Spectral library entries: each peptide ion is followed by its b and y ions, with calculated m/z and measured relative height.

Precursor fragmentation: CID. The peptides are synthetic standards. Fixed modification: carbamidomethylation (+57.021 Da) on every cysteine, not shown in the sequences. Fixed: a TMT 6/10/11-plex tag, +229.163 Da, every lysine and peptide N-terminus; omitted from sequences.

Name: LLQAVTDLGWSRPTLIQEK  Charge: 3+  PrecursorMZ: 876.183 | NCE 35
343.25, 18 b1
376.28, 18 y1
456.34, 21 b2
505.32, 6 y2
584.40, 24 b3
607.38, 3 y8^2+
650.89, 6 y9^2+
746.46, 12 y4
754.50, 24 b5
833.98, 6 b13^2+
855.55, 12 b6
859.55, 6 y5
886.50, 6 y13^2+
937.02, 18 y14^2+
970.58, 100 b7
986.56, 12 y15^2+
997.59, 12 b16^2+
1022.08, 21 y16^2+
1057.65, 39 y7
1061.61, 9 b17^2+
1083.66, 9 b8
1086.10, 21 y17^2+
1126.14, 15 b18^2+
1140.68, 12 b9
1142.65, 33 y18^2+
1213.75, 6 y8
1326.76, 3 b10

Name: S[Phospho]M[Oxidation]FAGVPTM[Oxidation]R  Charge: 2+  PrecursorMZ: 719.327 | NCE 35
322.15, 1 y2
397.17, 14 b1
423.20, 1 y3
520.25, 89 y4
521.25, 19 y9^2+
544.20, 2 b2
619.32, 10 y5
676.34, 33 y6
691.27, 100 b3
747.38, 13 y7
762.31, 22 b4
819.33, 13 b5
894.45, 8 y8
918.40, 100 b6
1015.45, 1 b7
1041.49, 13 y9
1116.50, 1 b8
1263.54, 5 b9

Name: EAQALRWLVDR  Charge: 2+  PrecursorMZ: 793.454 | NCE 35
359.21, 5 b1
430.25, 2 b2
449.77, 1 b6^2+
502.30, 1 y4
558.31, 2 b3
599.35, 3 b8^2+
614.35, 41 y10^2+
629.35, 3 b4
648.88, 4 b9^2+
688.38, 7 y5
706.40, 100 b10^2+
742.43, 3 b5
898.53, 4 b6
1084.61, 1 b7
1197.69, 1 b8
1227.70, 2 y10
1296.76, 2 b9
1411.79, 87 b10

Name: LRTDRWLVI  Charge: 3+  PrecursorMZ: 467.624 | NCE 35
231.17, 6 y2
250.18, 6 b2^2+
300.71, 12 b3^2+
344.25, 12 y3
358.22, 100 b4^2+
436.27, 35 b5^2+
451.76, 12 y7^2+
529.31, 6 b6^2+
585.85, 41 b7^2+
635.39, 47 b8^2+
686.43, 29 y5

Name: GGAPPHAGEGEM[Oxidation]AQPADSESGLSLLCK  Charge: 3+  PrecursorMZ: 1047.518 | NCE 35
344.21, 4 b2
373.71, 3 b6^2+
376.28, 7 y1
409.23, 3 b7^2+
415.25, 14 b3
437.74, 2 b8^2+
502.26, 10 b9^2+
512.30, 3 b4
530.77, 5 b10^2+
536.31, 15 y2
595.29, 15 b11^2+
649.39, 15 y3
668.81, 15 b12^2+
704.33, 17 b13^2+
719.38, 4 y11^2+
746.41, 16 b6
754.90, 9 y12^2+
762.47, 8 y4
768.36, 100 b14^2+
803.42, 9 y13^2+
817.45, 12 b7
849.51, 27 y5
852.40, 11 b16^2+
874.47, 2 b8
909.92, 42 b17^2+
953.43, 5 b18^2+
962.59, 5 y6
976.49, 3 y16^2+
1003.52, 9 b9
1017.95, 10 b19^2+
1019.61, 16 y7
1060.54, 2 b10
1061.47, 3 b20^2+
1069.52, 2 y18^2+
1089.98, 7 b21^2+
1106.64, 17 y8
1134.04, 1 y19^2+
1146.52, 19 b22^2+
1162.55, 5 y20^2+
1189.58, 8 b11
1190.04, 10 b23^2+
1198.07, 9 y21^2+
1235.69, 6 y9
1246.58, 10 b24^2+
1266.60, 2 y22^2+
1303.12, 11 b25^2+
1322.72, 25 y10
1336.62, 3 b12
1363.65, 9 y24^2+
1383.14, 5 b26^2+
1407.65, 3 b13
1437.75, 6 y11
1508.78, 2 y12
1535.71, 12 b14
1605.84, 43 y13
1733.89, 3 y14
1804.93, 1 y15

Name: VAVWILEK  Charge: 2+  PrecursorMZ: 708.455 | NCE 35
329.24, 37 b1
376.28, 72 y1
400.28, 61 b2
459.29, 1 y5^2+
499.34, 80 b3
505.32, 40 y2
508.82, 1 y6^2+
618.40, 69 y3
685.42, 65 b4
731.49, 50 y4
798.51, 52 b5
911.59, 30 b6
917.57, 100 y5
1016.63, 37 y6
1040.63, 38 b7
1087.67, 71 y7

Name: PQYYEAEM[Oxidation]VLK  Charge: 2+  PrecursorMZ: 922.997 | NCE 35
376.28, 95 y1
455.28, 38 b2
489.36, 59 y2
588.43, 24 y3
614.33, 1 y8^2+
618.34, 51 b3
735.46, 27 y4
759.89, 4 y10^2+
781.41, 57 b4
864.51, 16 y5
910.45, 50 b5
935.54, 22 y6
981.49, 36 b6
1064.59, 19 y7
1110.53, 100 b7
1227.65, 34 y8
1257.57, 22 b8
1356.63, 26 b9
1390.71, 12 y9
1469.72, 46 b10
1518.77, 4 y10

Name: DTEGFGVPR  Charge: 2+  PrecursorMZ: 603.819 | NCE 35
175.12, 3 y1
272.17, 20 y2
345.20, 39 b1
371.24, 3 y3
428.26, 10 y4
446.24, 12 b2
575.33, 50 y5
632.35, 91 y6
761.39, 16 y7
779.38, 15 b5
836.40, 69 b6
862.44, 62 y8
935.47, 100 b7
1032.52, 10 b8

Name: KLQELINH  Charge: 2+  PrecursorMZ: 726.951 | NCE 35
270.12, 6 y2
377.20, 3 y6^2+
383.20, 2 y3
479.31, 6 b4^2+
496.29, 3 y4
535.85, 20 b5^2+
587.43, 4 b1
592.39, 23 b6^2+
625.33, 4 y5
649.42, 100 b7^2+
700.51, 5 b2
828.57, 4 b3
866.47, 4 y7
957.61, 9 b4
1070.70, 10 b5
1183.78, 22 b6
1297.82, 21 b7

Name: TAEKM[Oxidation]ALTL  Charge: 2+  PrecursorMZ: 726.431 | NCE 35
331.22, 7 b1
402.26, 5 b2
444.78, 10 b4^2+
518.30, 12 b5^2+
531.30, 19 b3
553.82, 32 b6^2+
564.31, 13 y5
610.36, 100 b7^2+
660.88, 88 b8^2+
888.56, 4 b4
921.56, 12 y6
1035.59, 2 b5
1050.61, 4 y7
1106.63, 2 b6
1121.64, 9 y8
1219.71, 2 b7